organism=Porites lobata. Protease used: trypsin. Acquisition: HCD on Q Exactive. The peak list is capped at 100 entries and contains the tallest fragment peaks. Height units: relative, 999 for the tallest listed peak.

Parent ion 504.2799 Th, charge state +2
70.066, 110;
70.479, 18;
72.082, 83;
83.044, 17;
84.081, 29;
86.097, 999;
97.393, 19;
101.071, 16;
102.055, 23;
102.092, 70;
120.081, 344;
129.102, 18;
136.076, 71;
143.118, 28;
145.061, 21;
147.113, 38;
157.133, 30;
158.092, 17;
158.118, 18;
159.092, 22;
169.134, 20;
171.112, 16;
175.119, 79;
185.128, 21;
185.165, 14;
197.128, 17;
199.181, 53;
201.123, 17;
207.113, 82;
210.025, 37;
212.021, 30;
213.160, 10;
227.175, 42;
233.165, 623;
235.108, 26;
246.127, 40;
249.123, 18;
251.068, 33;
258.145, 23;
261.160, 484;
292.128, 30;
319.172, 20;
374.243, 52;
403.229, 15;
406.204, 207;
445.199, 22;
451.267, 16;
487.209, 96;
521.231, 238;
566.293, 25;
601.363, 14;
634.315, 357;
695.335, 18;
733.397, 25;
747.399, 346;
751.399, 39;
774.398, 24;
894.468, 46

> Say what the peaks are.
86.097 imm. L/I; 120.081 imm. F; 145.061 SG internal; 158.092 y1-NH3+; 175.119 y1+; 199.181 IL-CO internal; 227.175 IL internal; 233.165 a2+; 261.160 b2+; 319.172 y3+; 374.243 b3+; 406.204 y4+; 521.231 y5+; 634.315 y6+; 747.399 y7+; 894.468 y8+

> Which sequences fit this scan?
IFILDSSGR, high, 99%